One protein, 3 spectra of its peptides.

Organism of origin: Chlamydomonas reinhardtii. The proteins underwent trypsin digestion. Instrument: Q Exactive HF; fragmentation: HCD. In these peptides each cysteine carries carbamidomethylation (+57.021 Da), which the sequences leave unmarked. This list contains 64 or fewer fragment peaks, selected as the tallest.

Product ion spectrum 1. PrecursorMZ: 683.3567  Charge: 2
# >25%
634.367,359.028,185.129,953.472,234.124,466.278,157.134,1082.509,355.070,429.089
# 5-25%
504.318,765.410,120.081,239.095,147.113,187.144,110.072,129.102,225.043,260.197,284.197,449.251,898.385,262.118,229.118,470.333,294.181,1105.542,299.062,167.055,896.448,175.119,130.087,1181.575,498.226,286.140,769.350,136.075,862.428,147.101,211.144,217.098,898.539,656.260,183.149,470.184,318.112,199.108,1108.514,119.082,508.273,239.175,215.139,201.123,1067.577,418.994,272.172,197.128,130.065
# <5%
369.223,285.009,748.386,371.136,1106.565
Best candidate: ALVEGMMPAPPPR (confidence 0.99)
Annotated peaks: 175.119 is y1+ | 272.172 is y2+ | 369.223 is y3+ | 466.278 is y4+ | 634.367 is y6+ | 765.410 is y7+ | 896.448 is y8+ | 953.472 is y9+ | 1082.509 is y10+ | 1181.575 is y11+ | 185.129 is b2+ | 284.197 is b3+ | 449.251 is y4-NH3+ | 748.386 is y7-NH3+ | 157.134 is a2+ | 286.140 is internal-VEG | 318.112 is internal-EGM

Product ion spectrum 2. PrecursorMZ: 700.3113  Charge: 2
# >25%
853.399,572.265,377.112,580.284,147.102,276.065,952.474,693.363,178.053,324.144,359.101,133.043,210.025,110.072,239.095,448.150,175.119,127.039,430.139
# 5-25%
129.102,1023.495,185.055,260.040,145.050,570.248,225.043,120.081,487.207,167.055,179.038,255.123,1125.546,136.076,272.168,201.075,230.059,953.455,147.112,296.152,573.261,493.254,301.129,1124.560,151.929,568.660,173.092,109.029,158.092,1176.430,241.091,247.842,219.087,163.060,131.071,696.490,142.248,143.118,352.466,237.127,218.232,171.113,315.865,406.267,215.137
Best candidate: CDTAVCISGGGFR (confidence 0.99)
Annotated peaks: 175.119 is y1+ | 493.254 is y5+ | 580.284 is y6+ | 693.363 is y7+ | 853.399 is y8+ | 952.474 is y9+ | 1023.495 is y10+ | 1124.560 is y11+ | 276.065 is b2+ | 377.112 is b3+ | 448.150 is b4+ | 158.092 is y1-NH3+ | 359.101 is b3-H2O+ | 430.139 is b4-H2O+ | 133.043 is a1+ | 120.081 is Imm-F

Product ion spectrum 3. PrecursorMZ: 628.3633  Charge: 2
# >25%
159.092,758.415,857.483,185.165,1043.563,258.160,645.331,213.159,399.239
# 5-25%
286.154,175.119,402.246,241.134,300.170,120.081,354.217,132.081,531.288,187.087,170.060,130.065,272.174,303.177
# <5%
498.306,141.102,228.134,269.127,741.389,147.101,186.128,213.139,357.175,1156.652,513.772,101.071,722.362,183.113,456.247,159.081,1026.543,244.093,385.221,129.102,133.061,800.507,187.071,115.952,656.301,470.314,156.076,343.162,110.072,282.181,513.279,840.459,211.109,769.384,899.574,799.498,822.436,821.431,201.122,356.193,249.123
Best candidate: VLWVINEVQR (confidence 0.99)
Annotated peaks: 175.119 is y1+ | 303.177 is y2+ | 402.246 is y3+ | 531.288 is y4+ | 645.331 is y5+ | 758.415 is y6+ | 857.483 is y7+ | 1043.563 is y8+ | 1156.652 is y9+ | 213.159 is b2+ | 399.239 is b3+ | 498.306 is b4+ | 286.154 is y2-NH3+ | 385.221 is y3-NH3+ | 513.279 is y4-H2O+ | 741.389 is y6-NH3+ | 840.459 is y7-NH3+ | 1026.543 is y8-NH3+ | 513.772 is y8-NH3++ | 185.165 is a2+ | 470.314 is a4+ | 228.134 is internal-IN | 244.093 is internal-NE | 272.174 is internal-LW-CO | 300.170 is internal-LW | 343.162 is internal-NEV | 357.175 is internal-INE | 456.247 is internal-VINE | 101.071 is Imm-Q | 159.092 is Imm-W

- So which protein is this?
  Uncharacterized protein (CHLRE_12g534050v5, A0A2K3D506).

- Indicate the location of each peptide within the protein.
  CDTAVCISGGGFR (94-106), VLWVINEVQR (524-533), ALVEGMMPAPPPR (604-616).

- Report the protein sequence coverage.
  6% of the sequence (36 out of 618 residues).